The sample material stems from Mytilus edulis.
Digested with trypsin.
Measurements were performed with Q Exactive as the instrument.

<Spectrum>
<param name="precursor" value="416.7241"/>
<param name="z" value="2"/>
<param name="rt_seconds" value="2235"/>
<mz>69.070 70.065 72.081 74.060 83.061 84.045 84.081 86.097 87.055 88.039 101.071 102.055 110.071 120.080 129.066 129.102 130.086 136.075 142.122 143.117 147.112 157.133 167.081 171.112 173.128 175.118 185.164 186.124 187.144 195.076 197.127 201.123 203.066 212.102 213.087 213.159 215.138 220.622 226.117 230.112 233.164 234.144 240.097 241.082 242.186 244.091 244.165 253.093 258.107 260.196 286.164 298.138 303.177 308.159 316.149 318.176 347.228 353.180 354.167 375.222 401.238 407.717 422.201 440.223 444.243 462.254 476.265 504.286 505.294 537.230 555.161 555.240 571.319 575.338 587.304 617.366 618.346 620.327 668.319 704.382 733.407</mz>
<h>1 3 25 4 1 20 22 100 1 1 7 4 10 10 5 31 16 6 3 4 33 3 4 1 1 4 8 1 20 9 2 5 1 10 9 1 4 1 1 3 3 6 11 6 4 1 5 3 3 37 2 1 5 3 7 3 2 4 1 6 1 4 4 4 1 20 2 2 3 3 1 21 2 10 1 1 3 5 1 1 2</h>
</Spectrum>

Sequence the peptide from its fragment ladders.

Since the precursor at m/z 416.7241 has charge 2+, its neutral mass is 831.434 Da.

y series read C-terminus first; origin at water plus a proton (19.018):
y1 147.112: +128.094 = K
y2 260.196: +113.084 = L/I
y3 375.222: +115.026 = D
y4 462.254: +87.032 = S
y5 575.338: +113.084 = L/I
y6 704.382: +129.044 = E
From the final y ion to the full peptide (MH+): 128.06 = Q

The matched peptide reads QELSDLK and has a calculated mass of 831.434 Da. The mass differences alone cannot distinguish L from I.

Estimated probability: 98%
Fragment assignments: 86.097 (Imm-L/I); 260.196 (y2); 147.112 (y1); 129.102 (y1-18); 84.081 (Imm-K-17); 555.240 (b5-18); 462.254 (y4); 84.045 (Imm-E-18); 130.086 (y1-17); 240.097 (b2-18); 575.338 (y5); 101.071 (a1); 316.149 (int. LSD); 375.222 (y3); 241.082 (b2-17); 201.123 (int. LS); 102.055 (Imm-E); 242.186 (y2-18); 407.717 (parent-18^2); 353.180 (b3-18); 230.112 (a2); 258.107 (b2); 354.167 (b3-17); 173.128 (int. LS-28); 704.382 (y6); 203.066 (int. SD); 88.039 (Imm-D); 444.243 (y4-18); 298.138 (int. LSD-18); 668.319 (b6-18)